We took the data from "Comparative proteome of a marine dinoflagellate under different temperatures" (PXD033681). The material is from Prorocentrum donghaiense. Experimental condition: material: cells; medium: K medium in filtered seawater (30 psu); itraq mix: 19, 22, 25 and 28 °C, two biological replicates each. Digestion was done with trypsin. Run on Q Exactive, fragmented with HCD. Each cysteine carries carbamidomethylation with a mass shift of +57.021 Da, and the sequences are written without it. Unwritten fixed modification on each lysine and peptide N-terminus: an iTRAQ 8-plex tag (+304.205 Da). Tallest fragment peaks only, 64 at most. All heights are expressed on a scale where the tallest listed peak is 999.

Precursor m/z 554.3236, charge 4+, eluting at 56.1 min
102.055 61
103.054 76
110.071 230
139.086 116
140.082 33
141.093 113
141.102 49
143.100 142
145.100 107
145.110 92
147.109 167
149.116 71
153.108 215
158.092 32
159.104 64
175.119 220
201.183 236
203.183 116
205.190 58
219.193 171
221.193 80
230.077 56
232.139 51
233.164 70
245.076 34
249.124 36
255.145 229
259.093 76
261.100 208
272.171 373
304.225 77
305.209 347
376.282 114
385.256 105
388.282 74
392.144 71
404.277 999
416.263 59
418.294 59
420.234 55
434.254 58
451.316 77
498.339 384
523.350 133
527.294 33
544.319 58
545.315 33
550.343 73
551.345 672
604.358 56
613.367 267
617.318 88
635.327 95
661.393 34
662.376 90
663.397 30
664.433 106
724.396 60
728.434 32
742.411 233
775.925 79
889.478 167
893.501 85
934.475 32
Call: VFINDKFEDLIPR (confidence 99%)
PTMs: only the fixed ones | Chemical formula: C89[13C]14H164N24[15N]2O27 | Calculated monoisotopic mass: 2213.2670 Da | Error: -0.8 ppm | Cleavages seen: 11 of 12 | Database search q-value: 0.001 | Observed mass: 2213.265 Da | Order taken from the database: N4-D5
Fragment ions: E immonium 102.055; y1-17 158.092; y1 175.119; internal ND 230.077; internal ED 245.076; y2-17 255.145; y2 272.171; a1 376.282; y3 385.256; internal FED 392.144; b1 404.277; y4 498.339; a2 523.350; b2 551.345; y5 613.367; y8^2 661.393; internal NDK 662.376; b6^2 663.397; b3 664.433; y6-18 724.396; b7-17^2 728.434; y6 742.411; y10^2 775.925; y7 889.478; b5 893.501